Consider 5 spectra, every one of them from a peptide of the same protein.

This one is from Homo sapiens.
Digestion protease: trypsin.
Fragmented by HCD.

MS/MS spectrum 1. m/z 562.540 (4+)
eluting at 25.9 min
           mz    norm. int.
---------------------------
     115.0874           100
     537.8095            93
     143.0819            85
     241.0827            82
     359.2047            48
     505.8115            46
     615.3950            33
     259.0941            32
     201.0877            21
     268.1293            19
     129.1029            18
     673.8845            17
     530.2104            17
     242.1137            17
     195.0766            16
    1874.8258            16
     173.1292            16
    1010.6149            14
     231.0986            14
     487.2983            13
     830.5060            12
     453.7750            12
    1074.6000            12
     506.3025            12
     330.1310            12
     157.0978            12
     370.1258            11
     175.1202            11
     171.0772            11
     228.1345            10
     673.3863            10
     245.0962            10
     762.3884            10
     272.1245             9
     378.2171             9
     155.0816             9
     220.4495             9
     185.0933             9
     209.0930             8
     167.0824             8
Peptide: AAEEEPSTSATVPM[+15.9949]SKKKPSR [0.99]
Fragment ions:
115.09	a2+
143.08	b2+
157.10	int(PS-CO)
167.08	int(PS-H2O)
175.12	y1+
185.09	int(PS)
201.09	int(AE)
231.10	int(EE-CO)
241.08	int(EE-H2O)
245.10	int(PM[+15.9949])
259.09	int(EE)
272.12	b3+
330.13	int(AEE)
359.20	y3+
487.30	y4+
505.81	y9-CH4SO++
530.21	b5+
537.81	y9++
615.40	y5+
673.39	y12++
1010.61	y9-CH4SO+

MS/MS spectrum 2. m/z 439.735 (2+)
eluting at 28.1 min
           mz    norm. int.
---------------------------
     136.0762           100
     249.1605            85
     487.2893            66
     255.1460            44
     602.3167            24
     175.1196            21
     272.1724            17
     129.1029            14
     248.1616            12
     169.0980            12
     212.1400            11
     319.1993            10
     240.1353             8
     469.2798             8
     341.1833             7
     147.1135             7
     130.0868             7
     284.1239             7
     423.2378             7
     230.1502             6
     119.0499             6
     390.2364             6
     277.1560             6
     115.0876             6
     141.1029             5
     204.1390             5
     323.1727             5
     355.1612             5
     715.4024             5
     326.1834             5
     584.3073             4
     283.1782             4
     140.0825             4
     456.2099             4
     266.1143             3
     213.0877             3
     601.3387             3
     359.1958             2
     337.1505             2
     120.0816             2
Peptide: YIN[+0.9840]PAATK [0.99]
Fragment ions:
129.10	y1-H2O+
130.09	y1-NH3+
136.08	imm(Y)
141.10	int(PA-CO)
147.11	y1+
169.10	int(PA)
213.09	int(N[+0.9840]P)
230.15	y2-H2O+
240.14	int(PAA)
248.16	y2+
249.16	a2+
277.16	b2+
284.12	int(N[+0.9840]PA)
319.20	y3+
341.18	int(PAAT)
355.16	int(N[+0.9840]PAA)
390.24	y4+
469.28	y5-H2O+
487.29	y5+
584.31	y6-H2O+
602.32	y6+
715.40	y7+

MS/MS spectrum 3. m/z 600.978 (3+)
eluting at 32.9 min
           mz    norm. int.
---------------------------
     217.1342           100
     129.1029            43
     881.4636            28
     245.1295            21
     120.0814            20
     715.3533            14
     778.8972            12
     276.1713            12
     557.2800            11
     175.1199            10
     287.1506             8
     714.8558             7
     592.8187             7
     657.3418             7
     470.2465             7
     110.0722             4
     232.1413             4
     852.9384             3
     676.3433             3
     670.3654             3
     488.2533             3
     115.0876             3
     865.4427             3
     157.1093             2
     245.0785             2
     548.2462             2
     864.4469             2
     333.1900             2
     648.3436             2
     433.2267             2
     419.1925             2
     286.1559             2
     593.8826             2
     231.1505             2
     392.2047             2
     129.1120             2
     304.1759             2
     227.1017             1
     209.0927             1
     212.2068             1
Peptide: PFKDEFRPNLSHTGR [0.99]
Fragment ions:
110.07	imm(H)
120.08	imm(F)
157.11	y1-H2O+
175.12	y1+
217.13	a2+
232.14	y2+
245.08	int(DE)
245.13	b2+
276.17	int(FK)
304.18	int(FR)
333.19	y3+
470.25	y4+
488.25	b4+
548.25	int(DEFR)
557.28	y5+
592.82	y10++
657.34	y11++
670.37	y6+
714.86	y12++
778.90	y13++
881.46	y8+

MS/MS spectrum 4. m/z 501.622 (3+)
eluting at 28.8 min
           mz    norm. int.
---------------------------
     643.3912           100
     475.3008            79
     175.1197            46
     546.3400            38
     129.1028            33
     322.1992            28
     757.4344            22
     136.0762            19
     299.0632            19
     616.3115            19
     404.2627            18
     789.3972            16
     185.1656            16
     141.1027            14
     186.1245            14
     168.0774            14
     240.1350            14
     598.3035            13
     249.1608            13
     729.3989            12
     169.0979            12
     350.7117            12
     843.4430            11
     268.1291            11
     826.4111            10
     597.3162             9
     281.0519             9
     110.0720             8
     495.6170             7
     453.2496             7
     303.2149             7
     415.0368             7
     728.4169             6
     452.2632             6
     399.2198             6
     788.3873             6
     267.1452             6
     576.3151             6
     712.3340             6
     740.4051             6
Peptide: QGVGKYINPAATKR [0.99]
Fragment ions:
136.08	imm(Y)
141.10	int(PA-CO)
168.08	b2-H2O+
169.10	int(PA)
175.12	y1+
186.12	int(GK)
240.14	int(PAA)
267.15	b3-H2O+
268.13	b3-NH3+
303.21	y2+
322.20	y6++
404.26	y3+
452.26	b5-H2O+
453.25	b5-NH3+
475.30	y4+
495.62	precursor-H2O+++
546.34	y5+
616.31	b6-NH3+
643.39	y6+
728.42	b7-H2O+
729.40	b7-NH3+
740.41	y7-NH3+
757.43	y7+
843.44	b8-NH3+

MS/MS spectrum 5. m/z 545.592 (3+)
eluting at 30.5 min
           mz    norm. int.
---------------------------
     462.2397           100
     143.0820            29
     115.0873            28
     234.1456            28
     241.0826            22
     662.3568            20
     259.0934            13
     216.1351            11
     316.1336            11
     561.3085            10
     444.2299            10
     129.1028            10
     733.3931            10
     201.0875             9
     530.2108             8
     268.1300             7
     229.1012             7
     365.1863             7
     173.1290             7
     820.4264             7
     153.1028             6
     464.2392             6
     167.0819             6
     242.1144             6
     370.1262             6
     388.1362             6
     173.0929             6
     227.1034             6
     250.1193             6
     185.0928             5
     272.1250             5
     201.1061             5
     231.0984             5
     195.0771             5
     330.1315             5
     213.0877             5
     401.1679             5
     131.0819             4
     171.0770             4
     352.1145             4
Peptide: AAEEEPSTSATVPMSK [0.99]
Fragment ions:
115.09	a2+
129.10	y1-H2O+
143.08	b2+
167.08	int(PS-H2O)
173.09	int(AT)
185.09	int(PS)
201.09	int(AE)
201.11	int(PM-CO)
216.14	y2-H2O+
227.10	int(EP)
229.10	int(PM)
231.10	int(EE-CO)
234.15	y2+
241.08	int(EE-H2O)
259.09	int(EE)
272.13	b3+
316.13	int(PMS)
330.13	int(AEE)
365.19	y3+
370.13	int(EEE-H2O)
388.14	int(EEE)
401.17	b4+
444.23	y4-H2O+
462.24	y4+
530.21	b5+
561.31	y5+
662.36	y6+
733.39	y7+
820.43	y8+

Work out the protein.
RING-type E3 ubiquitin-protein ligase PPIL2 (PPIL2, Q13356).

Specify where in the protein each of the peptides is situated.
PFKDEFRPNLSHTGR (349-363), QGVGKYINPAATKR (478-491), YINPAATK (483-490), AAEEEPSTSATVPMSK (492-507), AAEEEPSTSATVPMSKKKPSR (492-512).

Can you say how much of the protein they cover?
Covered: 50 of 520 residues = 10%.